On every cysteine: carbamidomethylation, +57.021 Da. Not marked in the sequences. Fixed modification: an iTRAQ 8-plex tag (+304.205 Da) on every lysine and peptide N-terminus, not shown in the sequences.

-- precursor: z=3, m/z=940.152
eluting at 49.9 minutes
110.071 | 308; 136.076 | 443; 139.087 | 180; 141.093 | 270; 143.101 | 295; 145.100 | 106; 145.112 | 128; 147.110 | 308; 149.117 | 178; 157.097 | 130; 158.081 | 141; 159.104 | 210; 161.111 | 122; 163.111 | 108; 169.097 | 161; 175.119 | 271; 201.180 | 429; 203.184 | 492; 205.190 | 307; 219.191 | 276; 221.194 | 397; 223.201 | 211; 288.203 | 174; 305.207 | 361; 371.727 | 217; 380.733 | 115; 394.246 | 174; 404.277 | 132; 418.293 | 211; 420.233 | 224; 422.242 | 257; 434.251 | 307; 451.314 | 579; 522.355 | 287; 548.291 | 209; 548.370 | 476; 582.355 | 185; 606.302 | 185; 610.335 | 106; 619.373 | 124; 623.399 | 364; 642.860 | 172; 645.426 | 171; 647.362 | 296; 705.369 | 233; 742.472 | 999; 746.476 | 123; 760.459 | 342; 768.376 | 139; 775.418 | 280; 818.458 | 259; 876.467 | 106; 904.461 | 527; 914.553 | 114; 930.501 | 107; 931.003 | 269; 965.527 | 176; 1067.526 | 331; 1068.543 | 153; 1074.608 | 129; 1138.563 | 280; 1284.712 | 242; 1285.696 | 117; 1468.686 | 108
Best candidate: ENVQEYAQSDYLSNIHTAK, 99%
PTMs: only the fixed ones
Elemental formula: C109[13C]14H192N32[15N]2O41
Theoretical neutral mass: 2817.4395 Da
Intensity explained: 34%
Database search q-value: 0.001
Measured neutral mass: 2817.434 Da
Residues whose order the peaks leave open: Q8-D10, Y11-L12, S13-I15
Peak assignments:
451.31	y1
904.46	b5
136.08	immonium Y
623.40	y3
760.46	y4
1067.53	b6
110.07	immonium H
434.25	b1
647.36	b3
522.36	y2
1138.56	b7
775.42	b4
371.73	y4-H2O(2+)
548.29	b2
1074.61	y7
619.37	a3
380.73	y4(2+)
1468.69	b10
876.47	y13(2+)

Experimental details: Sample origin: Sus scrofa domesticus. Recorded for this sample: run type: fraction series; strain: Duroc x Landrace x Large White crossbred; material: longissimus dorsi skeletal muscle; multiplexed diets: control (1.31% lysine), lysine deficiency (0.83% lysine), lysine rescue, pooled reference; fraction: 12. The peptides result from digestion with trypsin. Instrument: Orbitrap Fusion; fragmentation: HCD.